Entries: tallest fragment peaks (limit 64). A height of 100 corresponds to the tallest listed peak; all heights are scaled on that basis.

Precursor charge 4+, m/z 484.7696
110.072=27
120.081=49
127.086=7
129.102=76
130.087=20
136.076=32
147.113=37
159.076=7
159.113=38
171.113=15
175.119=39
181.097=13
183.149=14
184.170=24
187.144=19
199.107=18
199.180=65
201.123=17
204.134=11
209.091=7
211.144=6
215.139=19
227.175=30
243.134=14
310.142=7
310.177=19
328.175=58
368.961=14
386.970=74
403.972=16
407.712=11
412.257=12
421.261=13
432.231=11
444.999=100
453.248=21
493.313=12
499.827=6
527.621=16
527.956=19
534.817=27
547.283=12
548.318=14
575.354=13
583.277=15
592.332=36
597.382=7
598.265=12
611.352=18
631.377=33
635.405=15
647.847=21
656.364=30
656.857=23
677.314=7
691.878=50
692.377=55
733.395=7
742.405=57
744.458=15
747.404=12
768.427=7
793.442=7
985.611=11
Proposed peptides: {"LLEPTAQDSLHVSITRR": 0.99}
Chemical formula: C83H142N26O27 | Mass error: -2.3 ppm | Intensity explained: 32% | Cleavages seen: 8 of 16 | Source protein: Disrupted in schizophrenia 1 protein (DISC1, Q9NRI5) | Position in protein: 439-455 | Observed mass: 1935.049 Da
Marked peaks:
175.119  y1
534.817  y9++
592.332  y10++
656.364  y11++
691.878  y12++
742.405  y13++
527.621  y14+++
227.175  b2
647.847  y11-NH3++
733.395  y13-H2O++
199.180  a2
110.072  imm(H)
527.956  y14+++ iso1
692.377  y12++ iso1

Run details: The specimen is from Homo sapiens. Proteins were digested with trypsin. Fragmentation = HCD.